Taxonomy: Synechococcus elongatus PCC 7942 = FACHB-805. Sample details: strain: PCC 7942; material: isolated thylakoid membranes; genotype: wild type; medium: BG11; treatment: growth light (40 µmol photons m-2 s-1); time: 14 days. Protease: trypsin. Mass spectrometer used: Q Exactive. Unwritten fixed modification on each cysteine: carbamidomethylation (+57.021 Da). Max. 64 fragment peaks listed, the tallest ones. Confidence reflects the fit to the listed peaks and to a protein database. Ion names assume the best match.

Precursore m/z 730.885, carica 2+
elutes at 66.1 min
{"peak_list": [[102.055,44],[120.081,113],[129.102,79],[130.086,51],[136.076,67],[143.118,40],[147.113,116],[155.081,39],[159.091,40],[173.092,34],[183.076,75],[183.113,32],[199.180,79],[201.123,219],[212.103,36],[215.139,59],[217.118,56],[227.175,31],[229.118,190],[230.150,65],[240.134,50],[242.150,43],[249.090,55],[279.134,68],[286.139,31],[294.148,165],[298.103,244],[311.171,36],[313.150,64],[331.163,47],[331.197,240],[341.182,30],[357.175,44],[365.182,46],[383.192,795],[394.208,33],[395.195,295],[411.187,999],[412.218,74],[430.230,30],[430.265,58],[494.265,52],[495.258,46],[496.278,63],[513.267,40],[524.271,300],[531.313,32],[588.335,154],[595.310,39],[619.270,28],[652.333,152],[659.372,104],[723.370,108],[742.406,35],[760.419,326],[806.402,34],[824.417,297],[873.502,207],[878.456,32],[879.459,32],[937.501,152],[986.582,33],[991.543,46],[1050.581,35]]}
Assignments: 147.113 y(1), 294.148 y(2), 395.195 y(3), 494.265 y(4), 595.310 y(5), 652.333 y(6), 723.370 y(7), 824.417 y(8), 937.501 y(9), 1050.581 y(10), 183.076 b(2), 298.103 b(3), 411.187 b(4), 524.271 b(5), 129.102 y(1)-H2O, 130.086 y(1)-NH3, 230.150 y(2)-CH4SO, 331.197 y(3)-CH4SO, 430.265 y(4)-CH4SO, 531.313 y(5)-CH4SO, 588.335 y(6)-CH4SO, 659.372 y(7)-CH4SO, 760.419 y(8)-CH4SO, 806.402 y(8)-H2O, 873.502 y(9)-CH4SO, 986.582 y(10)-CH4SO, 155.081 a(2), 383.192 a(4), 496.278 a(5), 173.092 int(TA), 183.113 int(TV-H2O), 199.180 int(LL-CO), 201.123 int(TV), 215.139 int(IT), 227.175 int(LL), 229.118 int(DL), 249.090 int(TM(+15.99)), 331.163 int(TAGT)
Hits:
#1 (-17.03)-QADLLITAGTVTM(+15.99)K (confidence 0.99)
Theoretical neutral mass: 1459.7592 Da
Matched intensity: 83%
Bonds covered: 12 of 13
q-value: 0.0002
Order taken from the database: Q1-A2